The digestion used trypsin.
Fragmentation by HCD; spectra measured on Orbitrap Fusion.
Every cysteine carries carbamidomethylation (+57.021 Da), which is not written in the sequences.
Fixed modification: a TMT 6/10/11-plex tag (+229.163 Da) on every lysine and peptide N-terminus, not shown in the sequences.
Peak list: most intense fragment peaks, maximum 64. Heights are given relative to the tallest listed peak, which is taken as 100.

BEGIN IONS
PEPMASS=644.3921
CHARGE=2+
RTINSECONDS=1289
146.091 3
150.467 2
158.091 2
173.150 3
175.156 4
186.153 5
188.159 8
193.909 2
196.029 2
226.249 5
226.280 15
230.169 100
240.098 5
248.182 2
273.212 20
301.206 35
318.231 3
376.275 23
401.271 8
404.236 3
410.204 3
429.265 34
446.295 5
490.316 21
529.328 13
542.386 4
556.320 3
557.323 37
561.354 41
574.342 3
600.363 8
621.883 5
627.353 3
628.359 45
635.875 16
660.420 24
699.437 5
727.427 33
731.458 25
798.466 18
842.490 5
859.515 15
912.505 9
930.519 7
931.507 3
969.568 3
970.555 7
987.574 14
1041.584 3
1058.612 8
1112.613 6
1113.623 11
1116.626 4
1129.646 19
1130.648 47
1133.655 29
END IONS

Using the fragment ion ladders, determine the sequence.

The precursor sits at m/z 644.3921 with charge 2+, so the neutral mass is 1286.770 Da.

y series | from C-terminus | start H2O + H+ (19.018):
y1 376.275: +357.257 = K(+229.16)
y2 490.316: +114.041 = N
y3 561.354: +71.038 = A
y4 660.420: +99.066 = V
y5 731.458: +71.038 = A
y6 859.515: +128.057 = Q
y7 987.574: +128.059 = Q
The gap from the last y ion to the whole peptide (MH+) is 300.20, which corresponds to A with the terminal +229.16

b series, N-terminal residue first, counted from a proton (1.007):
b1 301.206: +300.199 = A with the terminal +229.16
b2 429.265: +128.059 = Q
b3 557.323: +128.058 = Q
b4 628.359: +71.036 = A
b5 727.427: +99.068 = V
b6 798.466: +71.039 = A
b7 912.505: +114.039 = N
Beyond the last b ion, up to the whole peptide (MH+, less water): 357.26 = K(+229.16)

The match is AQQAVANK (calculated mass 1286.771 Da).

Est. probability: 99%
Peak assignments: 230.169 -> intact tag, 273.212 -> a1, 301.206 -> b1, 376.275 -> y1, 401.271 -> a2, 429.265 -> b2, 490.316 -> y2, 529.328 -> a3, 557.323 -> b3, 561.354 -> y3, 600.363 -> a4, 628.359 -> b4, 635.875 -> precursor-NH3²⁺, 660.420 -> y4, 699.437 -> a5, 727.427 -> b5, 731.458 -> y5, 798.466 -> b6, 842.490 -> y6-NH3, 859.515 -> y6, 912.505 -> b7, 970.555 -> y7-NH3, 987.574 -> y7